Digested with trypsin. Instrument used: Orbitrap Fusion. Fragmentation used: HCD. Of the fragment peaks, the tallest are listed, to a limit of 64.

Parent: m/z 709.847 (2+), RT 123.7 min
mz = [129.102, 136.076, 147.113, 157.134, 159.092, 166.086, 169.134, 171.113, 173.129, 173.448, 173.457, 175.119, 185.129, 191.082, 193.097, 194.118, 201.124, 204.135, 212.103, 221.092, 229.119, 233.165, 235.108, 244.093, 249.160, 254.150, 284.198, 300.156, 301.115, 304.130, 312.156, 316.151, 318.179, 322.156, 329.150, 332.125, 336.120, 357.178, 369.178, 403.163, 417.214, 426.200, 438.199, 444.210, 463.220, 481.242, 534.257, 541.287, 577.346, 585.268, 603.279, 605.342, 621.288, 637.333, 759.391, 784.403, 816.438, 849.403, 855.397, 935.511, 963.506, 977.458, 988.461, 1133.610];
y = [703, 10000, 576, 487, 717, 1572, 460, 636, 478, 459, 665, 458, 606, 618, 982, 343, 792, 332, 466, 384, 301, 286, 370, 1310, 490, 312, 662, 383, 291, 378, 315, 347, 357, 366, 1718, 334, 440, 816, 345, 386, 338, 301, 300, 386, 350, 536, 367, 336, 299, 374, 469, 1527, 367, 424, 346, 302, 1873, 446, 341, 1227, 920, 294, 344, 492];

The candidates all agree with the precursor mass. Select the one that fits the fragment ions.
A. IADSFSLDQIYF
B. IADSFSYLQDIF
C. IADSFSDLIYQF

IADSFSLDQIYF (A).

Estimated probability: 99%
Ion assignments: 136.076 -> Y immonium | 329.150 -> y2 | 166.086 -> y1 | 357.178 -> internal LDQ | 185.129 -> b2 | 157.134 -> a2 | 603.279 -> b6-18 | 849.403 -> b8 | 444.210 -> internal SLDQ | 300.156 -> b3 | 534.257 -> b5 | 621.288 -> b6 | 463.220 -> internal FSLD | 316.151 -> internal SLD | 369.178 -> b4-18 | 977.458 -> b9